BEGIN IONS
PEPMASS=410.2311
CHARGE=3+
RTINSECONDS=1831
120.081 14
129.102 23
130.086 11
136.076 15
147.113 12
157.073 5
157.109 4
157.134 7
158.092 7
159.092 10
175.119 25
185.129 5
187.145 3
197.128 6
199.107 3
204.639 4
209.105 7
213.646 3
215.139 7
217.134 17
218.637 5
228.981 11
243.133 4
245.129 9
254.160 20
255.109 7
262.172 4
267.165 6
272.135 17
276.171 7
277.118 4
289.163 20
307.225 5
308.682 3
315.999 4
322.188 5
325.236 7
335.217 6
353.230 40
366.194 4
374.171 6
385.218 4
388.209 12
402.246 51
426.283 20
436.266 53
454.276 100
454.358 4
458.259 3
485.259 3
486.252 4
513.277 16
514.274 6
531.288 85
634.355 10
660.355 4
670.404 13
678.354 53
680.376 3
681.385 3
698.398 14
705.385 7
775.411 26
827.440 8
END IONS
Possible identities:
  RPVTPFEINR 99%
PTMs: none
Error: -0.8 ppm
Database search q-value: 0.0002
Order not fixed by the main ion series: R1-P2
Peak labels:
imm F	120.081
y1-H2O+	157.109
y1-NH3+	158.092
y1+	175.119
int PV	197.128
int TP	199.107
int EI-CO	215.139
int PF-CO	217.134
b4-H2O++	218.637
int EI	243.133
int PF	245.129
b2+	254.160
b5-H2O++	267.165
y2-NH3+	272.135
b5++	276.171
int FE	277.118
y2+	289.163
a3+	325.236
b3-H2O+	335.217
b3+	353.230
int PFE	374.171
y3-NH3+	385.218
y6++	388.209
y3+	402.246
a4+	426.283
b4-H2O+	436.266
b4+	454.276
y4-H2O+	513.277
y4+	531.288
a6+	670.404
y5+	678.354
b6+	698.398
y6+	775.411
b7+	827.440

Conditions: Sample conditions: organism: Metallosphaera javensis and Candidatus Micrarchaeota ARM-1; material: whole cells; treatment: co-culture with symbiont ARM-1. The digesting enzyme was trypsin. Instrument: Orbitrap Exploris 480, HCD.